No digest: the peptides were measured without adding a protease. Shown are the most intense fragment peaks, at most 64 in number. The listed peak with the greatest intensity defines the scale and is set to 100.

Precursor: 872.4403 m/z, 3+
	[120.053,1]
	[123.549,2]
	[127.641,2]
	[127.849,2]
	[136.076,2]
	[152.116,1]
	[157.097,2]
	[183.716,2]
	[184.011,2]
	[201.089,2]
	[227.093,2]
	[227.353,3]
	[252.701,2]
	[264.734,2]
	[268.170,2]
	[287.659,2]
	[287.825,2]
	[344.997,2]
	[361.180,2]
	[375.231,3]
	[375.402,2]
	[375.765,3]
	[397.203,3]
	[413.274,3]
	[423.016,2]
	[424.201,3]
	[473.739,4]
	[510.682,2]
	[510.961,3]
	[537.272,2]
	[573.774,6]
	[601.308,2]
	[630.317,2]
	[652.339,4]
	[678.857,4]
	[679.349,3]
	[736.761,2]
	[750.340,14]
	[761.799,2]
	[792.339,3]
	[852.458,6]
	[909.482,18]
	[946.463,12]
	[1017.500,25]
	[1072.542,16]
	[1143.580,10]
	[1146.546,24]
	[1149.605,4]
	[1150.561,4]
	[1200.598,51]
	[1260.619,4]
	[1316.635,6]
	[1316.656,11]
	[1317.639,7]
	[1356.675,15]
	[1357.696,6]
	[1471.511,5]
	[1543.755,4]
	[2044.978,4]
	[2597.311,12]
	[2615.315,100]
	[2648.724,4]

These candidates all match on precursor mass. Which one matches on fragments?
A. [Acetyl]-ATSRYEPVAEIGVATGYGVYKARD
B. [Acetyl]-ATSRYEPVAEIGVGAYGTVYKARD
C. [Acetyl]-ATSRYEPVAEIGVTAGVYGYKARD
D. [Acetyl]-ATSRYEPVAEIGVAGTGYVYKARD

The answer is [Acetyl]-ATSRYEPVAEIGVGAYGTVYKARD, option B. Matched ions (b and y): 14 for A, 19 for B, 14 for C and 16 for D.

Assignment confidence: confident
What each peak is: 136.076: imm. Y, 157.097: internal GV, 201.089: internal AE, 361.180: y3, 424.201: b7 2+, 473.739: b8 2+, 573.774: b10 2+, 630.317: b11 2+, 652.339: y5, 678.857: y13 2+, 750.340: b6, 852.458: y7, 909.482: y8, 946.463: b8, 1017.500: b9, 1072.542: y9, 1143.580: y10, 1146.546: b10, 1200.598: y11, 1316.656: b12, 1356.675: y13, 1543.755: b15, 2615.315: precursor